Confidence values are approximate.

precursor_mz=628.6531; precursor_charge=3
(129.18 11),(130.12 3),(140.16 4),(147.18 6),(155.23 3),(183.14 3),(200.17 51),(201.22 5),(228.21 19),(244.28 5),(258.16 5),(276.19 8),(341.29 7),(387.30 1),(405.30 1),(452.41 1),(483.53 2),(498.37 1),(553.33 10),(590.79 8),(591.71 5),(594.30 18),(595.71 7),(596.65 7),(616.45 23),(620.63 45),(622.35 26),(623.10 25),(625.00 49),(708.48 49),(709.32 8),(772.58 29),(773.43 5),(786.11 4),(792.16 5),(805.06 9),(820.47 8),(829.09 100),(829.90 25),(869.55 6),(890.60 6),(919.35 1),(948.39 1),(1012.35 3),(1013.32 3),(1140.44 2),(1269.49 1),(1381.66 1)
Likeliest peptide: NILKPRNEQEEQEEK
Probability correct: 99%
Formula: C78H130N24O30 | Calculated mass: 1882.9385 Da | Matched intensity: 51% | Cleavages seen: 8 of 14 | Organism: Mus musculus | Neutral mass: 1882.937 Da
Labelled peaks:
y1 147.18
y2 276.19
y3 405.30
y7 919.35
y11^2+ 708.48
y12^2+ 772.58
y13^2+ 829.09
y13^3+ 553.33
y14^3+ 590.79
b2 228.21
b3 341.29
b13^2+ 805.06
b14^2+ 869.55
y1-H2O 129.18
y2-H2O 258.16
a2 200.17

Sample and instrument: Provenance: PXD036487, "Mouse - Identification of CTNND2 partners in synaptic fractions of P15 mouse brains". Organism(s): Mus musculus. Recorded for this sample: strain: Swiss; material: brain synaptic membrane fraction; time: postnatal day 15. The proteins had been digested by trypsin. MS instrument: Orbitrap Fusion | fragmentation: HCD. Fragment tolerance: 0.5 m/z.